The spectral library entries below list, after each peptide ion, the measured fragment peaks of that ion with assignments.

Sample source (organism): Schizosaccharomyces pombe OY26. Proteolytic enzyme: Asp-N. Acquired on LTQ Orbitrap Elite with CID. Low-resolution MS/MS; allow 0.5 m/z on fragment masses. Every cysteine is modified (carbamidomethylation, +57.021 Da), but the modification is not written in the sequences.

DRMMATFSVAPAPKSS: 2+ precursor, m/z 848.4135
313.39	40	?
394.34	43	?
400.23	88	y4-H2O
418.26	432	y4
419.38	90	y4 13C
489.29	45	y5
556.15	44	?
586.40	304	y6
587.34	72	?
657.40	285	y7
658.51	80	y7 13C
688.67	46	?
706.52	50	?
738.73	72	?
739.78	45	?
743.74	70	?
768.66	44	?
773.08	47	?
773.98	69	?
777.94	43	?
787.63	104	?
789.76	51	?
790.94	485	y15^2
791.59	93	?
795.17	86	?
796.24	392	b15^2
797.32	66	?
799.21	61	?
805.25	42	?
810.49	65	?
813.15	70	?
817.78	60	?
818.89	69	?
905.43	48	?
912.93	54	?
922.61	71	?
924.53	52	?
925.64	41	?
940.40	67	b8
941.46	89	?
961.28	46	?
990.58	50	y10
991.65	59	?
995.49	142	?
996.57	57	?
1011.53	163	a9
1012.68	56	?
1023.47	64	?
1039.51	341	b9
1040.52	163	b9 13C
1041.69	45	?
1082.53	146	a10
1083.56	107	?
1092.54	53	b10-H2O
1110.53	999	b10
1111.55	520	b10 13C
1112.76	193	?
1163.83	80	?
1164.61	82	?
1250.65	156	a12
1251.57	63	?
1278.65	779	b12
1279.63	500	b12 13C
1280.64	150	?
Conf.: 0.99

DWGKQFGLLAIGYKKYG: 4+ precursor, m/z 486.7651
186.05	10	?
239.07	13	?
256.26	12	?
274.08	63	a2
275.02	11	?
284.06	38	b2-H2O
285.04	10	?
302.08	38	b2
358.27	11	?
367.64	15	?
415.50	16	?
444.20	27	y12^3
450.28	31	y8^2
451.09	16	?
454.02	23	?
458.33	30	?
507.06	83	y9^2
529.54	13	?
536.97	18	?
542.38	12	?
543.23	49	?
548.55	999	y15^3
549.74	17	?
551.10	12	?
551.78	15	?
563.75	57	?
592.06	73	y11^2
593.15	12	?
610.61	10	?
665.62	62	y12^2
715.42	12	?
729.59	49	y13^2
Conf.: 0.99